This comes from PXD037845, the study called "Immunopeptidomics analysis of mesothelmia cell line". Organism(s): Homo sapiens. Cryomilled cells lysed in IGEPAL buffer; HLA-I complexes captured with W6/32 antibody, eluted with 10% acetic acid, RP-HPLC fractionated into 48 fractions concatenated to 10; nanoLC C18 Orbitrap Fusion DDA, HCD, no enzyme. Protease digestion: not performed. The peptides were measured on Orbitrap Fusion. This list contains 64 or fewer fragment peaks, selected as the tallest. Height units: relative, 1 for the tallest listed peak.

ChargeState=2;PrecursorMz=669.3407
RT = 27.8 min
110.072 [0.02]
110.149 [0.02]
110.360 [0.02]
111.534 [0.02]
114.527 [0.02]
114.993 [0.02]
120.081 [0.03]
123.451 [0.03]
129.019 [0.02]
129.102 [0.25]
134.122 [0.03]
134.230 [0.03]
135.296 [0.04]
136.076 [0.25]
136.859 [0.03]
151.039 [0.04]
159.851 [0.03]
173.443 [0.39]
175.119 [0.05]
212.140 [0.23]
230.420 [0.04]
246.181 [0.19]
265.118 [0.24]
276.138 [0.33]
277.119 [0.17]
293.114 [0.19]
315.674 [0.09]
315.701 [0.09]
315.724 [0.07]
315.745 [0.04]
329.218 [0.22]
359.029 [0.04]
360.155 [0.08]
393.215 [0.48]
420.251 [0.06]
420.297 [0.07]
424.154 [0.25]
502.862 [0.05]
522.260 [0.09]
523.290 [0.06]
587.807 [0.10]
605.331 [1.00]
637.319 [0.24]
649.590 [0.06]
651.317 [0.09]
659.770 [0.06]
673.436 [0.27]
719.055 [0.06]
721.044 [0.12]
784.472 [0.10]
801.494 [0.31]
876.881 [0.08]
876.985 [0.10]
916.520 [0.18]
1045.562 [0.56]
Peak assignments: 175.119 y1, 673.436 y6, 801.494 y7, 916.520 y8, 1045.562 y9, 523.290 y9²⁺, 587.807 y10²⁺, 293.114 b2, 784.472 y7-NH3, 265.118 a2, 329.218 internal SKL, 136.076 imm. Y
Putative peptide: YEEDQGSKLIR (prob. 0.99)
Modified residues: none
Precursor error: +3.4 ppm
Intensity explained: 33%
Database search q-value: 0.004
Protein match: HIG1 domain family member 1A, mitochondrial (HIGD1A, Q9Y241)
Protein positions: 12-22
Observed mass: 1336.667 Da
Residues the ladder does not order: G6-I10